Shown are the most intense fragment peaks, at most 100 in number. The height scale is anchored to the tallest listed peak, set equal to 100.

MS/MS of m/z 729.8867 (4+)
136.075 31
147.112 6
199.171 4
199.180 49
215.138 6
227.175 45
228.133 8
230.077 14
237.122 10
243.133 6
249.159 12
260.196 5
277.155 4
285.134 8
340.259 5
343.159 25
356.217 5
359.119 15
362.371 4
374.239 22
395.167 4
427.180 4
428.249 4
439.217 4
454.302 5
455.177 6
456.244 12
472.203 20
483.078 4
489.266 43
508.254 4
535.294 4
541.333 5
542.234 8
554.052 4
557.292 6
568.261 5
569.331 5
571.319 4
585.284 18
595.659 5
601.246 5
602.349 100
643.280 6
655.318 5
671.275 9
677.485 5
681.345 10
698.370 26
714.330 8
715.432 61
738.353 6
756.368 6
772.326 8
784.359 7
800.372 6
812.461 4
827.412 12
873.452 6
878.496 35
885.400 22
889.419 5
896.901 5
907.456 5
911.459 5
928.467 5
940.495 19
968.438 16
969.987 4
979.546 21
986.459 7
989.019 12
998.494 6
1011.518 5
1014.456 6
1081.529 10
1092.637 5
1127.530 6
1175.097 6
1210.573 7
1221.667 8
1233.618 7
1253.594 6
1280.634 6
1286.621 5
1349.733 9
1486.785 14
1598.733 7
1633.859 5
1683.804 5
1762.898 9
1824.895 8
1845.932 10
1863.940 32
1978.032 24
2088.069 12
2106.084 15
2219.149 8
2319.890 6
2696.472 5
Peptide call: IIINDELELTEFHQELTYILDNIK
Match confidence: confident
Calculated monoisotopic mass: 2915.5168 Da; Matched intensity: 69%; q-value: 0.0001; Protein: UPF0738 protein SAV1005 (SAV1005, Q99V86); Observed mass: 2915.518 Da
Ions assigned: 147.11 y1, 260.20 y2, 374.24 y3, 489.27 y4, 602.35 y5, 715.43 y6, 878.50 y7, 979.55 y8, 1092.64 y9, 1221.67 y10, 1349.73 y11, 1486.79 y12, 1633.86 y13, 1762.90 y14, 1863.94 y15, 989.02 y16++, 2106.08 y17, 2219.15 y18, 227.18 b2, 340.26 b3, 454.30 b4, 569.33 b5, 698.37 b6, 940.50 b8, 1824.90 b15, 1845.93 y15-H2O, 2088.07 y17-H2O, 1280.63 y21-NH3++, 681.35 b6-NH3, 199.18 a2, 541.33 a5, 215.14 int LT, 228.13 int IN, 230.08 int ND, 243.13 int EL, 249.16 int YI-CO, 277.16 int YI, 285.13 int FH, 343.16 int IND, 356.22 int LEL, 359.12 int NDE, 395.17 int HQE, 456.24 int IIND, 472.20 int INDE, 508.25 int HQEL, 542.23 int EFHQ, 136.08 imm. Y

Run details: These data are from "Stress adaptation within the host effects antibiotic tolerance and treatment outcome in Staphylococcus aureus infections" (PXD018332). This sample is of Staphylococcus aureus origin. Sample conditions: extract: insoluble protein fraction, trypsin digest. Proteolysis was carried out with trypsin. Acquired on Q Exactive.